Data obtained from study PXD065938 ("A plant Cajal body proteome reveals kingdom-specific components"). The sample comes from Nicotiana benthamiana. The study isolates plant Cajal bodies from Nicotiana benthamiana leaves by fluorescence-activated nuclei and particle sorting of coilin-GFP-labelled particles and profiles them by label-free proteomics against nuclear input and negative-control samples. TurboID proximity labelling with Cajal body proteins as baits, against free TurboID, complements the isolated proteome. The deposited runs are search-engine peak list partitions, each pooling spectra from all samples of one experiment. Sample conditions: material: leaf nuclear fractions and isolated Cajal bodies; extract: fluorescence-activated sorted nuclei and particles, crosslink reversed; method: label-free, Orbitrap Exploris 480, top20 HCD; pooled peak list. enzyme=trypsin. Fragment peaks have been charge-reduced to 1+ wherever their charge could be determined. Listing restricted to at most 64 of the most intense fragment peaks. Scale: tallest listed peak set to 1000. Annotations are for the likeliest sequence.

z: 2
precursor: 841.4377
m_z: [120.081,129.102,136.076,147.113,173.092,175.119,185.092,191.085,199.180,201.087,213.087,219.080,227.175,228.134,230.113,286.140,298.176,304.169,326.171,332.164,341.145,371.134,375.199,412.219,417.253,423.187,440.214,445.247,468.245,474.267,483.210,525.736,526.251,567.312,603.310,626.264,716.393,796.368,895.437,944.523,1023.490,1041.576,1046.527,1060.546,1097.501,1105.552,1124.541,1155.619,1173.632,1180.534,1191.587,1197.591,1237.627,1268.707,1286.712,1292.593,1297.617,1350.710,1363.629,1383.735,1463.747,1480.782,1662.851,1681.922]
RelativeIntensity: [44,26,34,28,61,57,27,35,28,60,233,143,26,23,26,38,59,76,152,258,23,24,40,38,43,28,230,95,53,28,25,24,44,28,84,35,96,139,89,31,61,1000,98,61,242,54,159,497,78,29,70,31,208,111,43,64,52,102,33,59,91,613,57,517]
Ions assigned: 147.113 [y1], 626.264 [y5], 796.368 [y7], 895.437 [y8], 1023.490 [y9], 1124.541 [y10], 1237.627 [y11], 1350.710 [y12], 219.080 [b2], 332.164 [b3], 445.247 [b4], 129.102 [y1-H2O], 1060.546 [y10-CH4SO], 1173.632 [y11-CH4SO], 1286.712 [y12-CH4SO], 191.085 [a2], 304.169 [a3], 417.253 [a4]
Match: M[+15.9949]ALILTQVGLTC[+57.0215]M[+15.9949]AK, probability 0.99
Mods: oxidation on M1, carbamidomethylation on C12 and oxidation on M13; Molecular formula: C71H128N18O22S3; Share of listed intensity explained: 24%; Cleavages seen: 9 of 14